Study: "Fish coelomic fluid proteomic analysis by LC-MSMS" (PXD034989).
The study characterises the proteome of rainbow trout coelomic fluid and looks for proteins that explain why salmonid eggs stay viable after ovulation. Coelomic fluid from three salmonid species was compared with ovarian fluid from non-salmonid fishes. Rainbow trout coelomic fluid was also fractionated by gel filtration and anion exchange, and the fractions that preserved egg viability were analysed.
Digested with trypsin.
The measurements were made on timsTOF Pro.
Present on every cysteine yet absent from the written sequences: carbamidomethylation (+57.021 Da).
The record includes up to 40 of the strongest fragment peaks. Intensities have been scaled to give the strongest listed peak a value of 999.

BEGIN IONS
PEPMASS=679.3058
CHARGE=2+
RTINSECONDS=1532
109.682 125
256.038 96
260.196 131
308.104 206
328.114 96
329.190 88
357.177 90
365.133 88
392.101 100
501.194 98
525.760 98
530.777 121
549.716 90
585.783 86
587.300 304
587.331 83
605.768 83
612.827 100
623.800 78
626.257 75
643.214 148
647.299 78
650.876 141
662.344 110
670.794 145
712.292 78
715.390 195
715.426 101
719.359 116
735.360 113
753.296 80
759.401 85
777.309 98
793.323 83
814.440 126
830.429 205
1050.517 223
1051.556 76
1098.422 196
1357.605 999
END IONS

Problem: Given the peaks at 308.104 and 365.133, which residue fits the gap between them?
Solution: It works out to 57.029, which fits glycine (G) (residue mass 57.021).

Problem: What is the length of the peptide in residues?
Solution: Peptide length = 11 residues.

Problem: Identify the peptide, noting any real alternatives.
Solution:
1) FCGYDKPDDIK (confidence 0.99)

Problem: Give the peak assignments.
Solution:
260.196: y2
587.300: y5
715.390: y6
830.429: y7
1050.517: y9
525.760: y9++
605.768: y10++
308.104: b2
365.133: b3
643.214: b5
1098.422: b9
549.716: b9++
753.296: b6-H2O
670.794: precursor-NH3++
1357.605: precursor
328.114: internal-PDD

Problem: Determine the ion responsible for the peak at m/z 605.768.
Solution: The ion y10++ accounts for m/z 605.768: the last 10 residues (CGYDKPDDIK), charge 2+.

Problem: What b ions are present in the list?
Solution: b2, b3, b5 and b9.

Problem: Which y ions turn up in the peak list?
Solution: y2, y5, y6, y7, y9 and y10.